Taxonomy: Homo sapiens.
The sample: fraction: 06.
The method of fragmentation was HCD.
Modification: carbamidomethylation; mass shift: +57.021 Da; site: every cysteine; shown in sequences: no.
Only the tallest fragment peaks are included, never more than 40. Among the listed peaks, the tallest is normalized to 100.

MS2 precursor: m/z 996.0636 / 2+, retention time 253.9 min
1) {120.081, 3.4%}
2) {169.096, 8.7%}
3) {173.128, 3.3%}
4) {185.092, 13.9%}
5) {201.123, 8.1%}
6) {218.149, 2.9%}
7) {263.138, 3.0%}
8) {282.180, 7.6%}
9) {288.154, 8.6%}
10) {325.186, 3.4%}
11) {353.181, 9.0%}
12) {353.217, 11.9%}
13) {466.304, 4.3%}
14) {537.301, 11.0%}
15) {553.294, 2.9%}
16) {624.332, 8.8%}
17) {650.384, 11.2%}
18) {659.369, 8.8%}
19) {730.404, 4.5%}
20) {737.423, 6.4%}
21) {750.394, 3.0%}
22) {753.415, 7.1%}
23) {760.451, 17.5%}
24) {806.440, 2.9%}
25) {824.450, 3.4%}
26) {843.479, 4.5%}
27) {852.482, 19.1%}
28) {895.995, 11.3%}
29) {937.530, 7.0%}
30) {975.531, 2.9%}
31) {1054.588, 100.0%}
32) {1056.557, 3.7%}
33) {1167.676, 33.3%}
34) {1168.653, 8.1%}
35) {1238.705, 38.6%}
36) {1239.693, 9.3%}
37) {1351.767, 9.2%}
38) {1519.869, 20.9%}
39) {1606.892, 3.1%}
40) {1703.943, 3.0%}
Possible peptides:
#1 SLSPSPALALPNLANVDLAK, 99%
Formula: C89H151N23O28; Monoisotopic mass: 1990.1099 Da; Intensity explained: 83%; Source protein: Regulation of nuclear pre-mRNA domain-containing protein 2 (RPRD2, Q5VT52); Location: 436-455
Assigned peaks:
  169.096 internal-PA
  173.128 a2
  185.092 internal-SP
  201.123 b2
  218.149 y2
  282.180 internal-PAL
  288.154 b3
  325.186 internal-LPN
  353.181 internal-PSPA
  353.217 internal-PALA
  537.301 internal-PSPALA
  659.369 y6
  730.404 y7
  753.415 b8
  760.451 y15++
  806.440 b9-H2O
  824.450 b9
  843.479 y8
  852.482 y17++
  895.995 y18++
  937.530 b10
  1054.588 y10
  1167.676 y11
  1238.705 y12
  1519.869 y15
  1606.892 y16
  1703.943 y17